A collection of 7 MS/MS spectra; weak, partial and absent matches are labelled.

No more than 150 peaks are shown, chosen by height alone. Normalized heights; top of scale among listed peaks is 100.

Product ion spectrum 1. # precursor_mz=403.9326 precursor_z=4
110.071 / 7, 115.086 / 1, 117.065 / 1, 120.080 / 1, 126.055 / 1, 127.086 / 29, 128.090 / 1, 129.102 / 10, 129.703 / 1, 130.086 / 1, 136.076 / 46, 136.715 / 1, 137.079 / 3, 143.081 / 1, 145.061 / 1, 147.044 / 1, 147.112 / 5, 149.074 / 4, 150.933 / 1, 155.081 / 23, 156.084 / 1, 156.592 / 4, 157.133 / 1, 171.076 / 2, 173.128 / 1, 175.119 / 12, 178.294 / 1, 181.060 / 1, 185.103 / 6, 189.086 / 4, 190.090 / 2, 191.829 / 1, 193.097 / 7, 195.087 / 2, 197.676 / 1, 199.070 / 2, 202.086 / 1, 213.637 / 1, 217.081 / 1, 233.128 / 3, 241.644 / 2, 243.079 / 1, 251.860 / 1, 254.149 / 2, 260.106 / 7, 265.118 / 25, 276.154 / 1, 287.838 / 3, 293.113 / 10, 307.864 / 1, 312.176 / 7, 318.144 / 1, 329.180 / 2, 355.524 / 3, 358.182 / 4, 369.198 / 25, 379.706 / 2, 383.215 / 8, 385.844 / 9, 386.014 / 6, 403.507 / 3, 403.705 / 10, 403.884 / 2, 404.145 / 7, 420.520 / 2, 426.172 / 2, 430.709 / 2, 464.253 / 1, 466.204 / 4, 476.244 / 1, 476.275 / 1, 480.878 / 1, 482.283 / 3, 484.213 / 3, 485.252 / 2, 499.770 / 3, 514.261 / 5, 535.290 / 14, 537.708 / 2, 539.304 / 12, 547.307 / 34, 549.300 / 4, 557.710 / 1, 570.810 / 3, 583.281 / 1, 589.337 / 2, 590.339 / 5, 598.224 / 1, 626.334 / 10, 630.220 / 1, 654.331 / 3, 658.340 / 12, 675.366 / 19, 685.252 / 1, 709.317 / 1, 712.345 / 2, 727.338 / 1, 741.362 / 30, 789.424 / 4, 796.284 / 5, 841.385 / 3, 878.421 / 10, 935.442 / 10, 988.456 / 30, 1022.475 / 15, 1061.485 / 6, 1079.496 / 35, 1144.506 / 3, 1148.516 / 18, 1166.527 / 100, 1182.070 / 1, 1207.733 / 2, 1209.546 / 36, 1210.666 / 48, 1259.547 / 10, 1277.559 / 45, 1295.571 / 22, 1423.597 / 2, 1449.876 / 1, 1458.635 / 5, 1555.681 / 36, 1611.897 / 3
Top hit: GPYESGSGHS(+27.99)SGLGHR, probability 60%; or GPYESGSGHSS(+27.99)GLGHR, probability 30%
Too few site-determining ions to place the modification firmly.
Species: Homo sapiens; Measured neutral mass: 1611.701 Da
Peak assignments (best match):
110.071	H immonium
117.065	SG-CO internal
127.086	a(2)
128.090	a(2) iso1
136.076	Y immonium
137.079	Y immonium iso1
145.061	SG internal
155.081	b(2)
156.084	b(2) iso1
156.592	y(2)^2
175.119	y(1)
185.103	y(3)^2
189.086	ES-CO internal
195.087	GH internal
199.070	ES-H2O internal
217.081	ES internal
241.644	y(4)^2
265.118	YE-CO internal
293.113	YE internal
312.176	y(2)
318.144	b(3)
369.198	y(3)
430.709	y(8)-H2O^2
482.283	y(4)
537.708	b(11)^2
539.304	y(5)
626.334	y(6)
741.362	y(7)
878.421	y(8)
935.442	y(9)
1022.475	y(10)
1061.485	y(11)-H2O
1079.496	y(11)
1148.516	y(12)-H2O
1166.527	y(12)
1277.559	y(13)-H2O
1295.571	y(13)
1458.635	y(14)
1555.681	y(15)

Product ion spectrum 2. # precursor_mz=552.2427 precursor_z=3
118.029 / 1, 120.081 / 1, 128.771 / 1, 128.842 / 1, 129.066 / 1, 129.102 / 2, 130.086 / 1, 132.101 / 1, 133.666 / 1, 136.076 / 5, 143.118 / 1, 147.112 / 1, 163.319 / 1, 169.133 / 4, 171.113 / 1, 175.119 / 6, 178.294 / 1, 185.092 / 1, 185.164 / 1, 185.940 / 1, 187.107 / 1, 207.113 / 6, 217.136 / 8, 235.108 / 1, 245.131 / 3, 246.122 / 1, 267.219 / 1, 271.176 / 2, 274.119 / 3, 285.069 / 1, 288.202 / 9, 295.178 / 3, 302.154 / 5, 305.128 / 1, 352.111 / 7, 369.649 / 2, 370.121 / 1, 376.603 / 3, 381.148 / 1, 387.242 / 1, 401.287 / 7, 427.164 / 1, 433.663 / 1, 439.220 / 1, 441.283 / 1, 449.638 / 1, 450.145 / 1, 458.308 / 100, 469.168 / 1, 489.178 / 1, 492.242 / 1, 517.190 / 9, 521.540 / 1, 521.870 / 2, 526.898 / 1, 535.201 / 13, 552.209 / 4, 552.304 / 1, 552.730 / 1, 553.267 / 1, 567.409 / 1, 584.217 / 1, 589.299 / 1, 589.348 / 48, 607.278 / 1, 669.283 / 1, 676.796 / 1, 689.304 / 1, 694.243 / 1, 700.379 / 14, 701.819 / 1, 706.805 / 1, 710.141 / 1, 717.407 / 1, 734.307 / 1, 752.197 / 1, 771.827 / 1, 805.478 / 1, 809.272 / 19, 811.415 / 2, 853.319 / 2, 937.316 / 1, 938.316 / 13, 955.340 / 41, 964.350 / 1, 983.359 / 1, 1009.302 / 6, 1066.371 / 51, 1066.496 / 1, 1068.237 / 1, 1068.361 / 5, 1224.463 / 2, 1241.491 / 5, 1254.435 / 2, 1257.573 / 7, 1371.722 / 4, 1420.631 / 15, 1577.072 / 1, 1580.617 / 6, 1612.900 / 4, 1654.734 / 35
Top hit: IMGIPEDEQMGLLR and an iron(III) ion in place of three protons (+52.911 Da), position not fixed by the fragments, probability 90%
Species: Mus musculus; Measured neutral mass: 1653.706 Da
Peak assignments:
143.118	GI-CO internal
171.113	GI internal
175.119	y(1)
217.136	a(2)
245.131	b(2)
271.176	y(2)-NH3
288.202	y(2)
295.178	y(5)^2
302.154	b(3)
401.287	y(3)
441.283	y(4)-NH3
458.308	y(4)
589.348	y(5)
694.243	b(6)
700.379	y(6)-NH3
717.407	y(6)
809.272	b(7)
938.316	b(8)
1066.371	b(9)
1254.435	b(11)

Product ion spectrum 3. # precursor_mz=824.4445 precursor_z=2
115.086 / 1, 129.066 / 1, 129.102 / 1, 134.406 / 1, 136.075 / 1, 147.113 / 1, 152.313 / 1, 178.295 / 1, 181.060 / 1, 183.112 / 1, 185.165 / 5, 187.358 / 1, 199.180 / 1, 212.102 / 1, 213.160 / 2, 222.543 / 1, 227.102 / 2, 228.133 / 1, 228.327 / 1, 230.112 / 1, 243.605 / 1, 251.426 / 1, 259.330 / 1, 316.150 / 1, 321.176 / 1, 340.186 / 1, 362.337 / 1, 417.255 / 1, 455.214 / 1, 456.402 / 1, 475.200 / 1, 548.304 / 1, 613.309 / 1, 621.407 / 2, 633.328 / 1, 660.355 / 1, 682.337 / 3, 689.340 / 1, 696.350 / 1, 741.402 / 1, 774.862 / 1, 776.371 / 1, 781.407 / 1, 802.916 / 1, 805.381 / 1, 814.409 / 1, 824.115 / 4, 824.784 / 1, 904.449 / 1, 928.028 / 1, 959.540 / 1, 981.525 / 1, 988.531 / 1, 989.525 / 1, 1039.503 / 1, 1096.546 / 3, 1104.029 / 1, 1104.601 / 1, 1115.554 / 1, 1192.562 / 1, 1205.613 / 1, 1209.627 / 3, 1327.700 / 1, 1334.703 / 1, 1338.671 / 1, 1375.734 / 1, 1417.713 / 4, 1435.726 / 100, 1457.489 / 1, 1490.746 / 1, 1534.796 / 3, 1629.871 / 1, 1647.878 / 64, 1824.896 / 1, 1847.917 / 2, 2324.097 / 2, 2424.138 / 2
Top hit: LVPELDTVVPLESSK plus a sodium ion in place of a proton (+21.982 Da), site not determined, probability 40%
Measured neutral mass: 1646.874 Da
Peak assignments:
129.102	y(1)-H2O
147.113	y(1)
185.165	a(2)
213.160	b(2)
227.102	PE internal
321.176	y(3)
340.186	PEL internal
660.355	y(6)
689.340	b(6)
959.540	y(9)
988.531	b(9)
1096.546	y(10)
1209.627	y(11)
1327.700	b(12)
1338.671	y(12)
1417.713	y(13)-H2O
1435.726	y(13)
1534.796	y(14)
1647.878	prec

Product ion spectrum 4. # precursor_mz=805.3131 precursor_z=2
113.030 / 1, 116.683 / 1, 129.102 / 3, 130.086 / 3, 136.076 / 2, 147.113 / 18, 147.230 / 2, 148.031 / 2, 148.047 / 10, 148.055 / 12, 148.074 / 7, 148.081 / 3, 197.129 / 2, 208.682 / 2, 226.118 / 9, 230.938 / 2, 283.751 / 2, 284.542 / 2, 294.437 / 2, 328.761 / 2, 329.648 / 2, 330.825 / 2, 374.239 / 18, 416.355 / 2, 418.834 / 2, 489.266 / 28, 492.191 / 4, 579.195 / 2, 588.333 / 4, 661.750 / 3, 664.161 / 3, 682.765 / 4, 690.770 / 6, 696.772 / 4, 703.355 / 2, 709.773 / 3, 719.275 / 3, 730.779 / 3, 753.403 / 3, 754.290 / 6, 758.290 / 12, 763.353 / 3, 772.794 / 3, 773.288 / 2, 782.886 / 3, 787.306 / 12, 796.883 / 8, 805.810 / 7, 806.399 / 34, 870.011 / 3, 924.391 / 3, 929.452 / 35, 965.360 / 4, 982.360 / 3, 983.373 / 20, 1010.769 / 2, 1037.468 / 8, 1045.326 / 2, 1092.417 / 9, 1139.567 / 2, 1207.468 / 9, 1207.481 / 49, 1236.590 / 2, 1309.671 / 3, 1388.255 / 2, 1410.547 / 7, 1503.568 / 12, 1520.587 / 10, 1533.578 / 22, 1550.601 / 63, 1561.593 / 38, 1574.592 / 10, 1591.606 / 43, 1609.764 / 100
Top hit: EASDPQPEDVDGGLK plus an iron(III) ion in place of three protons (+52.911 Da), site not determined, probability 90%
Species: Mus musculus; Measured neutral mass: 1608.612 Da
Peak assignments:
129.102	y(1)-H2O
130.086	y(1)-NH3
147.113	y(1)
374.239	y(4)
489.266	y(5)
588.333	y(6)
661.750	y(12)^2
696.772	y(13)-NH3^2
703.355	y(7)
982.360	y(9)
1092.417	y(10)-H2O
1207.481	y(11)

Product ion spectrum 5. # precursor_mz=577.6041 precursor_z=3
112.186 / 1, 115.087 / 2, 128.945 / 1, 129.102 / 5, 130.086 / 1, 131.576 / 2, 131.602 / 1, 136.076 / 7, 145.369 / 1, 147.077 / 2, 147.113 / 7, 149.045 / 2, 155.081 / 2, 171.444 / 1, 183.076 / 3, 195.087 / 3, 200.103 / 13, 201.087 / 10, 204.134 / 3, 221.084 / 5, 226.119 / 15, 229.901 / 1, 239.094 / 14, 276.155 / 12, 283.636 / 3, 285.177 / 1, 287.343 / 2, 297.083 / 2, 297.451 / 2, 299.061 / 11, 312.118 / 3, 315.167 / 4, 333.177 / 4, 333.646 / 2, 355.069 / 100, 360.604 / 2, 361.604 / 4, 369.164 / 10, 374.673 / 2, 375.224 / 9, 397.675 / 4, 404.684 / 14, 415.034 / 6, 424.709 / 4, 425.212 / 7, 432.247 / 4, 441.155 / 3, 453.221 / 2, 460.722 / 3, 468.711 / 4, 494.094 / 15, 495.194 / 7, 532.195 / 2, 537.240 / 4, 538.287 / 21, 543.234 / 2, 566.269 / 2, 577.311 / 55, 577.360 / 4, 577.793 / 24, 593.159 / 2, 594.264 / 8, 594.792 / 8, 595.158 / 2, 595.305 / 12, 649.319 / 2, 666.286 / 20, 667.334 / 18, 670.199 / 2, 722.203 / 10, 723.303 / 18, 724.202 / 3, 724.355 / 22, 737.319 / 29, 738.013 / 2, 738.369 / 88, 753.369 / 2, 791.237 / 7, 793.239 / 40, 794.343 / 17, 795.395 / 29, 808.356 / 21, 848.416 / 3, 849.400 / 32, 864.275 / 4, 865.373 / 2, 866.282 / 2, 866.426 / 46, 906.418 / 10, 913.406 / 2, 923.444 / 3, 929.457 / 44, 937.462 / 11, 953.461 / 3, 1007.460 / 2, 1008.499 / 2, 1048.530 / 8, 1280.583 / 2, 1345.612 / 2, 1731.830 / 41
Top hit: GHQD(+57.02)VEAAQAEYVEK, probability 50%; or GH(+57.02)QDVEAAQAEYVEK, probability 15%; or (+57.02)-GHQDVEAAQAEYVEK, probability 5%
Too few site-determining ions to place the modification firmly.
Measured neutral mass: 1729.790 Da
Peak assignments (best match):
129.102	y(1)-H2O
130.086	y(1)-NH3
136.076	Y immonium
147.113	y(1)
195.087	b(2)
239.094	b(4)-H2O^2
276.155	y(2)
375.224	y(3)
397.675	b(7)^2
424.709	y(7)-H2O^2
460.722	y(8)-NH3^2
495.194	b(4)
537.240	HQD(+57.02)V internal
538.287	y(4)
566.269	a(5)
594.264	b(5)
649.319	y(5)-H2O
667.334	y(5)
723.303	b(6)
738.369	y(6)
794.343	b(7)
848.416	y(7)-H2O
849.400	y(7)-NH3
865.373	b(8)
866.426	y(7)
937.462	y(8)
1008.499	y(9)

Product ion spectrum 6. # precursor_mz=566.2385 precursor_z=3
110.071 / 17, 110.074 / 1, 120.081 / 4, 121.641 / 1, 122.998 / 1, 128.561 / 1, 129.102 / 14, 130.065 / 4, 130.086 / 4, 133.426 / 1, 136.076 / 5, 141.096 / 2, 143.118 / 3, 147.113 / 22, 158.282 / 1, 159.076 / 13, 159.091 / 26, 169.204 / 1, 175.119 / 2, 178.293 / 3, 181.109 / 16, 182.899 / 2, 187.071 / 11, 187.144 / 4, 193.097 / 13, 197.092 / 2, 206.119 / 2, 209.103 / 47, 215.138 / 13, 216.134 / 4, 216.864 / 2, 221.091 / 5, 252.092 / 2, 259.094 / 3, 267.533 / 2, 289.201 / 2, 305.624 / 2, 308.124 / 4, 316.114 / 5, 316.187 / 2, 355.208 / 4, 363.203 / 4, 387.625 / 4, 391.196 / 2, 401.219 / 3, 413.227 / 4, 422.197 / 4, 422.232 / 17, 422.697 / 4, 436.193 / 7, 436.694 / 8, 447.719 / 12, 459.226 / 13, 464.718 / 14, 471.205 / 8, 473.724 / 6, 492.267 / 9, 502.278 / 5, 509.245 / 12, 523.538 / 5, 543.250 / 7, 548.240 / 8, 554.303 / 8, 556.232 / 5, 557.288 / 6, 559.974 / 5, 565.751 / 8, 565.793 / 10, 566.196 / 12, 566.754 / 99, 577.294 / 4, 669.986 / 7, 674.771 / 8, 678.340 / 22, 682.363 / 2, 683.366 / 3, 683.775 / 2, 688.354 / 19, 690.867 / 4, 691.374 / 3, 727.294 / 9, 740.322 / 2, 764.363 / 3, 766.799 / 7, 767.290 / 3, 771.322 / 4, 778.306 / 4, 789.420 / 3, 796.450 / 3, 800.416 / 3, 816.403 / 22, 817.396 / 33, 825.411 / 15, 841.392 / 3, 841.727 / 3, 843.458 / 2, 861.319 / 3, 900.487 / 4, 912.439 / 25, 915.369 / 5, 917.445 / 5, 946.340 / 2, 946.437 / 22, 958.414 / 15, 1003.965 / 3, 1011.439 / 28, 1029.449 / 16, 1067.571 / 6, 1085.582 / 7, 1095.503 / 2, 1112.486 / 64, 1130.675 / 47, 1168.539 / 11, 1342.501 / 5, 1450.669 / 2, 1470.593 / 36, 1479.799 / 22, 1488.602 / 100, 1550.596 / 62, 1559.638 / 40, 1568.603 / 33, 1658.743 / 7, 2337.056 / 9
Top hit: unidentified
Measured neutral mass: 1695.694 Da

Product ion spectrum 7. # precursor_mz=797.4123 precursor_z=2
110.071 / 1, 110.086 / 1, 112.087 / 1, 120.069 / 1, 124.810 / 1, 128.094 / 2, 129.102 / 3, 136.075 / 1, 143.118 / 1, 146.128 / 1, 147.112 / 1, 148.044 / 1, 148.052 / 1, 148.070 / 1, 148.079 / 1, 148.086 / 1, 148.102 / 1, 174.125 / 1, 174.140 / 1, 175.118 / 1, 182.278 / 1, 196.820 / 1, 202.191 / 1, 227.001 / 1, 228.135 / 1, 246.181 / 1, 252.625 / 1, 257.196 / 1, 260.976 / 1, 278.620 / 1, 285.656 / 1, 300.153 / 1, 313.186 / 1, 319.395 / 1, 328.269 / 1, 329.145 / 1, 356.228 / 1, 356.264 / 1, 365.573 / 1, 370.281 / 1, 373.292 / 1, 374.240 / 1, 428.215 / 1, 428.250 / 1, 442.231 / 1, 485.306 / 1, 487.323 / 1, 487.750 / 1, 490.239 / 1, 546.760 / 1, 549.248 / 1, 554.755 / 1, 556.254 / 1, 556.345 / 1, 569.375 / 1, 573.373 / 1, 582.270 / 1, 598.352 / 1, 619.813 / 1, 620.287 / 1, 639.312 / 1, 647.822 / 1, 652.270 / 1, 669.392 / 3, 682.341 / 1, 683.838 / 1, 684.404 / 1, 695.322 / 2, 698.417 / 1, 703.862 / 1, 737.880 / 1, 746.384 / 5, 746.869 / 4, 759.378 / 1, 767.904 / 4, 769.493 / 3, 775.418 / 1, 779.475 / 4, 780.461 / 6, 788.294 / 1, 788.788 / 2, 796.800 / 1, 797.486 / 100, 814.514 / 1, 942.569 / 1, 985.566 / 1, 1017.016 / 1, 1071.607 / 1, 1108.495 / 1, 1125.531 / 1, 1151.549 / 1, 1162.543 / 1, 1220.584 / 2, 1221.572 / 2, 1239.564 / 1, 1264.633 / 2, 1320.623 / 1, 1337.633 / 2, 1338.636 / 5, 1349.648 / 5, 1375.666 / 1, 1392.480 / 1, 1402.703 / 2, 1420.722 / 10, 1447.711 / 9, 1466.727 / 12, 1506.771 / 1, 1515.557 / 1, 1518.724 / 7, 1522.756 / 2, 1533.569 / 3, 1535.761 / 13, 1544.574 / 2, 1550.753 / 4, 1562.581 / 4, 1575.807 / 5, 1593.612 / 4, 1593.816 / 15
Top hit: KKVEAQLQELQVK with an iron(III) ion in place of three protons (+52.911 Da); the site is not settled, probability 90%
Species: Mus musculus; Measured neutral mass: 1592.810 Da
Peak assignments:
129.102	y(1)-H2O
147.112	y(1)
246.181	y(2)
257.196	b(2)
328.269	a(3)
356.228	y(3)-H2O
356.264	b(3)
374.240	y(3)
485.306	b(4)
487.323	y(4)
556.345	b(5)
684.404	b(6)
779.475	b(7)-H2O
780.461	b(7)-NH3
1220.584	b(10)
1337.633	y(11)
1447.711	b(12)
1593.816	prec

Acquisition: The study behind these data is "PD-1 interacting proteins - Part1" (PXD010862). Sampled organism(s): Mus musculus. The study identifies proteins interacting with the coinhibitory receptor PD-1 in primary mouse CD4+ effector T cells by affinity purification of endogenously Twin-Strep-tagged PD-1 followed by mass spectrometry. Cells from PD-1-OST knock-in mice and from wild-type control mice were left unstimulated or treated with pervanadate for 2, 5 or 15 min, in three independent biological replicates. The peptides result from digestion with trypsin. The data come from Orbitrap Fusion Lumos. These are deconvoluted peaks, so an ion of higher charge, the precursor included, can appear at its 1+ m/z.